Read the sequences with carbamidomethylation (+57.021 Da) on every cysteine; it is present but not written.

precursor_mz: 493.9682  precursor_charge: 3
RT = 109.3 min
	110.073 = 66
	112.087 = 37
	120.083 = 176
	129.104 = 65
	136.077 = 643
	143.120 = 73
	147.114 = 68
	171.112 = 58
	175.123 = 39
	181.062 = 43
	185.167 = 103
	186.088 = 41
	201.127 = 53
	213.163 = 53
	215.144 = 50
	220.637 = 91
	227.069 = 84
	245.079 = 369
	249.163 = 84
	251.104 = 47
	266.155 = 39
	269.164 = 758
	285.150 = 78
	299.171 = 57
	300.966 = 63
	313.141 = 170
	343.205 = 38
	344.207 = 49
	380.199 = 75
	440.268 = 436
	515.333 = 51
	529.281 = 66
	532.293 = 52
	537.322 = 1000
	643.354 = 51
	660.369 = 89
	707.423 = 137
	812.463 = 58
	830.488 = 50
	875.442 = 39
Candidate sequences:
  LGQFTLIGIPPAPR (confidence 0.99)
Modified residues: none | Formula: C70H114N18O17 | Theoretical neutral mass: 1478.8609 Da | Protein's organism: Homo sapiens | Precursor neutral mass: 1478.883 Da
Interpreted peaks: 112.087 (Imm-R-NH3), 120.083 (Imm-F), 143.120 (a2), 171.112 (b2), 175.123 (y1), 186.088 (int(GQ)), 220.637 (y4^2), 266.155 (int(PPA)), 269.164 (y5^2), 299.171 (b3), 343.205 (y3), 440.268 (y4), 529.281 (b5-H2O), 537.322 (y5), 643.354 (b6-NH3), 660.369 (b6), 707.423 (y7), 812.463 (b8-H2O), 830.488 (b8)

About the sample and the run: The sample material stems from Homo sapiens. The digest was prepared with trypsin. Acquisition: HCD on Q Exactive.